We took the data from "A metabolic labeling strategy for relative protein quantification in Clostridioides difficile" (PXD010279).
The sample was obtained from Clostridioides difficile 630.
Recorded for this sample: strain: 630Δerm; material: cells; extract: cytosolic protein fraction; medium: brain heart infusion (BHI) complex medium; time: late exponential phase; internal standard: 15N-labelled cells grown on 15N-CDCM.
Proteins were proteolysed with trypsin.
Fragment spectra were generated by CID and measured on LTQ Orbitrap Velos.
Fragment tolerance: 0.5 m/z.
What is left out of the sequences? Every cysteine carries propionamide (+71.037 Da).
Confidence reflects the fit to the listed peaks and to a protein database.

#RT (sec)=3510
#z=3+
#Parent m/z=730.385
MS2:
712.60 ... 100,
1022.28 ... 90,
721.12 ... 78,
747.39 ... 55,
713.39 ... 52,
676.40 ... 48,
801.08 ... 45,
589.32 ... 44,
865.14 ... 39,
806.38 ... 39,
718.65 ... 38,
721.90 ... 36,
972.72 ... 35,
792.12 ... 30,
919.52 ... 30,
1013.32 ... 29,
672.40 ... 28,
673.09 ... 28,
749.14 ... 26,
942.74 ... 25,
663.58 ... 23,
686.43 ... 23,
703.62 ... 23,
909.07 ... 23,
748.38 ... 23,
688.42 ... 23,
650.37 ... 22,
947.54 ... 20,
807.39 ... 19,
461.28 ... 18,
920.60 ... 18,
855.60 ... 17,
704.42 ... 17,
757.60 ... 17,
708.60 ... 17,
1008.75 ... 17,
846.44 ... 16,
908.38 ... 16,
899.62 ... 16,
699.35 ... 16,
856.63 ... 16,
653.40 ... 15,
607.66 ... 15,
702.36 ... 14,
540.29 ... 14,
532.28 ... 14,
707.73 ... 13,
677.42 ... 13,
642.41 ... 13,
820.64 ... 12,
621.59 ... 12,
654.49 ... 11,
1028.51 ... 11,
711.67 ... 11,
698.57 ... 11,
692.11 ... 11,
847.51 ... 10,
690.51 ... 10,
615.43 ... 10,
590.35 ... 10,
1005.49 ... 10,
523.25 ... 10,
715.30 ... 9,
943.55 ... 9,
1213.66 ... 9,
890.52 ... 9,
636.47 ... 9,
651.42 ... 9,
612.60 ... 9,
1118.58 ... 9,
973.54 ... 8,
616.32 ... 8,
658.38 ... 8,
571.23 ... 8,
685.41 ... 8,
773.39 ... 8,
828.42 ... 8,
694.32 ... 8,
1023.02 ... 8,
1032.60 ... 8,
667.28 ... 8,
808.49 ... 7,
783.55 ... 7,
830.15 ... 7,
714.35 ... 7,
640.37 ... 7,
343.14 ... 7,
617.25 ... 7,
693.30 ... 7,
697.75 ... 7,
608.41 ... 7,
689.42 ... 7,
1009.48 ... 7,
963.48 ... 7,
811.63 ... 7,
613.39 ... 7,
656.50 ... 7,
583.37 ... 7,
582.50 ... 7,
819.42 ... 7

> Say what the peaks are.
y4 461.28, y5 532.28, y6 589.32, y7 676.40, y8 747.39, y9 846.44, y10 947.54, b6 686.43, b13^2 672.40, b15^2 757.60, b16^2 801.08, b18^2 865.14, b20^2 972.72, b21^2 1022.28, y9-H2O 828.42, b5-H2O 540.29, b16-H2O^2 792.12, b20-H2O^2 963.48, y7-H2O or a6 658.38, y6 isotope 590.35, y7 isotope 677.42, y8 isotope 748.38, y9 isotope 847.51

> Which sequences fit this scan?
IENNSKGEIGSLTVASGASQVK, 0.99

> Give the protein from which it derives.
Hemagglutinin/adhesin cwpV (cwpV, Q188W0), residues 433 to 454.

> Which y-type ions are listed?
y4, y5, y6, y7, y8, y9 and y10.